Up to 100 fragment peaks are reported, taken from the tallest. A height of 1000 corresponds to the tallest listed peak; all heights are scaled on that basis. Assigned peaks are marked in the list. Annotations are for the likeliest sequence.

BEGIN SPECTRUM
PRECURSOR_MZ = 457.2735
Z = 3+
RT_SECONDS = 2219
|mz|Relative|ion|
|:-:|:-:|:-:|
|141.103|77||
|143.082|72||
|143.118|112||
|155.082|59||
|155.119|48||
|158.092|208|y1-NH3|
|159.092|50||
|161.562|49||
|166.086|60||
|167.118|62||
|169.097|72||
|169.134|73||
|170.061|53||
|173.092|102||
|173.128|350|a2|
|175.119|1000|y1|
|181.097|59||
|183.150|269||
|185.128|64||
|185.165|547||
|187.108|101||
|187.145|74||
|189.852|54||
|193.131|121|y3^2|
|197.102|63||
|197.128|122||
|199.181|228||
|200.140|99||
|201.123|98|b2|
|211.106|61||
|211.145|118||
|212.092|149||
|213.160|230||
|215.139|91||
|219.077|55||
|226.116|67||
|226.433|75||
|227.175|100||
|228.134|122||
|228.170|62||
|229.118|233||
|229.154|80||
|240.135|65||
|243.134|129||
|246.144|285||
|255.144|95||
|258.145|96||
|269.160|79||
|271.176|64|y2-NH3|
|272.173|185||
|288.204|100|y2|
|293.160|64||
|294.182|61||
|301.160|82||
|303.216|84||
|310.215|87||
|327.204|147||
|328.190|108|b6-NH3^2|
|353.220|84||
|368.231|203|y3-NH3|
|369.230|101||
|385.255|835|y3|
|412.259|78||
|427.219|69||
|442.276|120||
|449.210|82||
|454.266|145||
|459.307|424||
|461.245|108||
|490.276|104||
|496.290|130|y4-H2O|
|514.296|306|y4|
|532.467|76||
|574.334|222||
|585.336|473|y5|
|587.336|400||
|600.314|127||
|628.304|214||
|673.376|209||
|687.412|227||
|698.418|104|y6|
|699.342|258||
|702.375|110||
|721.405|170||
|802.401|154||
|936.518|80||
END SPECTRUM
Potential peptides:
  SLKEITLAEPIR, probability 99%
PTMs: none
Precursor error: +0.7 ppm
Matched intensity: 31%
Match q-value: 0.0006

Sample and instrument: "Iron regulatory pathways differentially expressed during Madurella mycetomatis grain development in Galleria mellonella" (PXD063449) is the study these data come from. This sample is of Madurella mycetomatis origin. Sample details: strain: MM55; material: mycelia; treatment: iron limitation; time: 7 days; medium: iron-deplete yeast nitrogen base with glucose and glutamine, pH 6.5; extract: SDS lysate, FASP tryptic digest. Protease used: trypsin. The spectra come from Q Exactive, and fragmentation was by HCD.